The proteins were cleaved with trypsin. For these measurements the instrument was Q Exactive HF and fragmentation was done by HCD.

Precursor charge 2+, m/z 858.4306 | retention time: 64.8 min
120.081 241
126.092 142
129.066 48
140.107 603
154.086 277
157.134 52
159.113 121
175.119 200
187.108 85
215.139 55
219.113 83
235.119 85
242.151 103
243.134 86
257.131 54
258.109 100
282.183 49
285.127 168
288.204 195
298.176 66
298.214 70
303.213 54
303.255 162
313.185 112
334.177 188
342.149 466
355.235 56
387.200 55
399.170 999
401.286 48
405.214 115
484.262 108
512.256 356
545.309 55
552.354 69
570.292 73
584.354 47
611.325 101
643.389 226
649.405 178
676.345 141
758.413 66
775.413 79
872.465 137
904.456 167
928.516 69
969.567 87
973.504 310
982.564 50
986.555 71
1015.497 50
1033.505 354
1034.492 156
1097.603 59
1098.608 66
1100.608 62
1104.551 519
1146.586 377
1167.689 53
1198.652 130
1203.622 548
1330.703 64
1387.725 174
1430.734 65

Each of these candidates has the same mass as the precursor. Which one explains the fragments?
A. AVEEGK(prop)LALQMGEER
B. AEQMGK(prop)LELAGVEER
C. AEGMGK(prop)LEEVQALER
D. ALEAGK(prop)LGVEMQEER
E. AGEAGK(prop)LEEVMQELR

AGEAGK(prop)LEEVMQELR, listed as E.

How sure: 90%
Peak identities: y9 1146.59 | b10-NH3^2 512.26 | y8 1033.51 | y1 175.12 | y2 288.20 | y11 1387.73 | y7 904.46 | y5 676.35 | int. AGK(prop) 313.19 | b3 258.11 | y6 775.41 | b6 570.29 | y10 1330.70 | int. GK(prop)L 355.24 | y4 545.31 | y8-H2O 1015.50 | b2 129.07